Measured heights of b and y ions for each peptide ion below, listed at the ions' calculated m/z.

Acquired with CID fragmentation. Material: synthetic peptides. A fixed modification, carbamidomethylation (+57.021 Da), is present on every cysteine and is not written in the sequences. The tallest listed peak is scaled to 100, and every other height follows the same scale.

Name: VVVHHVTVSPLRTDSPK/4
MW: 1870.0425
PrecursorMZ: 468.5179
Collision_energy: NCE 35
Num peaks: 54
147.113 1 y1
166.102 1 y3²⁺
199.144 6 b2
218.139 1 b4²⁺
224.471 1 b6³⁺
235.129 1 y6³⁺
244.166 1 y2
258.154 1 b7³⁺
272.824 1 y7³⁺
291.176 1 b8³⁺
298.213 1 b3
305.175 1 y8³⁺
320.187 1 b9³⁺
331.198 3 y3
336.203 2 b6²⁺
352.190 1 y6²⁺
352.538 1 b10³⁺
367.208 1 y10³⁺
386.727 2 b7²⁺
400.891 1 y11³⁺
408.732 1 y7²⁺
433.914 1 y12³⁺
435.271 1 b4
436.261 1 b8²⁺
442.266 1 b12³⁺
446.225 1 y4
457.259 2 y8²⁺
479.600 3 y13³⁺
479.777 3 b9²⁺
500.775 2 y9²⁺
514.291 3 b14³⁺
525.286 10 y14³⁺
543.302 1 b15³⁺
547.272 1 y5
550.309 4 y10²⁺
558.309 100 y15³⁺
572.330 3 b5
575.653 1 b16³⁺
591.332 17 y16³⁺
600.833 11 y11²⁺
650.367 4 y12²⁺
662.896 1 b12²⁺
671.399 1 b6
703.373 1 y6
713.420 1 b13²⁺
718.896 15 y13²⁺
787.426 1 y14²⁺
814.449 1 b15²⁺
816.457 1 y7
871.515 1 b8
913.510 1 y8
958.547 1 b9
1000.542 1 y9
1200.658 1 y11

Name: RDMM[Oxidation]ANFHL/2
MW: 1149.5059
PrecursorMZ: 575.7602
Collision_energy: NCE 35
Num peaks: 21
269.161 14 y2
272.135 3 b2
275.609 1 b4²⁺
301.158 1 y5²⁺
311.128 1 b5²⁺
368.149 2 b6²⁺
403.176 1 b3
416.229 4 y3
440.196 1 y7²⁺
441.683 7 b7²⁺
510.213 100 b8²⁺
530.272 3 y4
550.211 4 b4
601.309 2 y5
621.248 3 b5
735.291 15 b6
748.345 1 y6
879.385 2 y7
882.360 50 b7
994.412 1 y8
1019.419 1 b8

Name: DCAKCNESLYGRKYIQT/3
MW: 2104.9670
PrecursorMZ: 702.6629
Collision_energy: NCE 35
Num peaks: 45
238.102 1 b4²⁺
248.124 5 y2
276.065 9 b2
318.117 1 b5²⁺
326.687 2 y5²⁺
347.102 10 b3
361.208 2 y3
375.139 2 b6²⁺
433.248 4 y7²⁺
439.660 9 b7²⁺
475.197 6 b4
483.176 11 b8²⁺
514.780 10 y8²⁺
524.271 3 y4
539.718 7 b9²⁺
571.322 20 y9²⁺
614.838 35 y10²⁺
621.250 12 b10²⁺
635.228 17 b5
649.761 6 b11²⁺
652.366 9 y5
679.359 6 y11²⁺
727.811 6 b12²⁺
736.381 17 y12²⁺
749.271 6 b6
791.859 15 b13²⁺
808.468 7 y6
816.396 97 y13²⁺
865.489 29 y7
873.390 28 b14²⁺
878.313 16 b7
880.443 30 y14²⁺
915.962 100 y15²⁺
929.932 61 b15²⁺
965.345 13 b8
993.962 13 b16²⁺
995.977 1 y16²⁺
1028.552 20 y8
1078.429 14 b9
1141.636 3 y9
1228.668 3 y10
1241.493 2 b10
1357.711 1 y11
1471.754 1 y12
1582.710 1 b13

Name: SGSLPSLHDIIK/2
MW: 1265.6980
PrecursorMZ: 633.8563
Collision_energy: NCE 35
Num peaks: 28
232.093 7 b3
260.197 2 y2
345.177 3 b4
369.729 1 y6²⁺
373.281 3 y3
390.206 1 b8²⁺
413.245 1 y7²⁺
442.230 1 b5
447.719 1 b9²⁺
461.771 25 y8²⁺
488.308 5 y4
504.261 1 b10²⁺
518.313 13 y9²⁺
529.262 1 b6
560.803 1 b11²⁺
561.830 6 y10²⁺
590.340 1 y11²⁺
625.367 15 y5
642.346 1 b7
738.451 3 y6
779.405 3 b8
825.483 7 y7
894.432 4 b9
922.536 100 y8
1007.516 5 b10
1035.620 2 y9
1120.600 8 b11
1122.652 1 y10

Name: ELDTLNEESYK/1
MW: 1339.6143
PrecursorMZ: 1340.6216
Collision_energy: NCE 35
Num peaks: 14
397.208 3 y3
526.251 15 y4
572.293 2 b5
655.293 11 y5
686.336 2 b6
769.336 25 y6
815.378 3 b7
882.420 11 y7
944.421 7 b8
983.468 100 y8
1031.453 4 b9
1098.495 24 y9
1194.516 4 b10
1211.579 11 y10

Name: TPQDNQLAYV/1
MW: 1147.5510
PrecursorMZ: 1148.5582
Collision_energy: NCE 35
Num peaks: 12
442.193 5 b4
465.271 1 y4
556.236 13 b5
593.329 2 y5
684.295 27 b6
707.372 2 y6
797.379 41 b7
822.399 2 y7
868.416 54 b8
950.458 11 y8
1031.479 100 b9
1047.510 6 y9

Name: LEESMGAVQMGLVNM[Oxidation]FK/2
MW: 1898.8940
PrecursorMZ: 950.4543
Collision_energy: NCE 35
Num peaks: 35
294.181 3 y2
372.177 7 b3
441.217 11 y3
459.209 6 b4
478.241 1 y8²⁺
542.270 3 y9²⁺
555.260 64 y4
590.249 13 b5
627.323 1 y11²⁺
647.271 4 b6
654.328 32 y5
718.308 18 b7
721.354 4 y13²⁺
764.870 10 y14²⁺
767.412 17 y6
817.376 37 b8
824.433 87 y7
829.391 16 y15²⁺
893.912 6 y16²⁺
945.435 1 b9
955.474 7 y8
1076.475 33 b10
1083.533 100 y9
1133.497 8 b11
1182.601 64 y10
1246.581 20 b12
1253.638 17 y11
1310.660 57 y12
1345.649 36 b13
1441.700 12 y13
1459.692 6 b14
1528.732 5 y14
1606.727 5 b15
1657.775 2 y15
1753.796 8 b16

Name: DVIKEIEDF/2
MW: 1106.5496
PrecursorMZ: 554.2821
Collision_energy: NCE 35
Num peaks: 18
166.086 26 y1
215.103 38 b2
281.113 51 y2
328.187 20 b3
410.156 44 y3
414.229 19 b7²⁺
447.234 5 y7²⁺
456.282 13 b4
471.743 76 b8²⁺
496.769 5 y8²⁺
523.240 14 y4
585.324 13 b5
652.282 22 y5
698.408 73 b6
780.377 36 y6
827.451 77 b7
893.461 87 y7
942.478 100 b8

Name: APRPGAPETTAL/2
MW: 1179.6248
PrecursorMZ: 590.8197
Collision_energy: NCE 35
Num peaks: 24
169.097 1 b2
203.139 5 y2
304.187 5 y3
324.185 1 b7²⁺
325.198 6 b3
405.234 5 y4
422.251 2 b4
439.230 7 b9²⁺
479.272 5 b5
489.754 47 b10²⁺
525.272 100 b11²⁺
534.277 18 y5
550.310 43 b6
555.301 13 y11²⁺
631.330 25 y6
647.362 1 b7
702.367 3 y7
759.388 1 y8
776.405 12 b8
856.441 8 y9
877.453 12 b9
978.500 10 b10
1012.542 1 y10
1049.537 3 b11

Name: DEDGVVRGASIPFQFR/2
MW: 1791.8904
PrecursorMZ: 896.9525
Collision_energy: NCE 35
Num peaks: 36
322.187 1 y2
360.104 1 b3
417.125 1 b4
450.215 1 b9²⁺
450.246 1 y3
483.264 1 y8²⁺
493.731 1 b10²⁺
516.194 1 b5
550.273 1 b11²⁺
589.825 1 y10²⁺
597.314 1 y4
598.799 1 b12²⁺
615.262 1 b6
639.359 1 y11²⁺
672.333 1 b13²⁺
688.893 1 y12²⁺
694.367 10 y5
717.404 100 y13²⁺
736.362 1 b14²⁺
771.363 2 b7
774.918 18 y14²⁺
807.451 2 y6
828.385 1 b8
839.439 49 y15²⁺
899.422 1 b9
965.520 2 y8
986.454 2 b10
1022.542 10 y9
1099.538 8 b11
1178.643 1 y10
1196.591 1 b12
1277.711 1 y11
1343.659 1 b13
1376.780 1 y12
1471.718 1 b14
1618.786 1 b15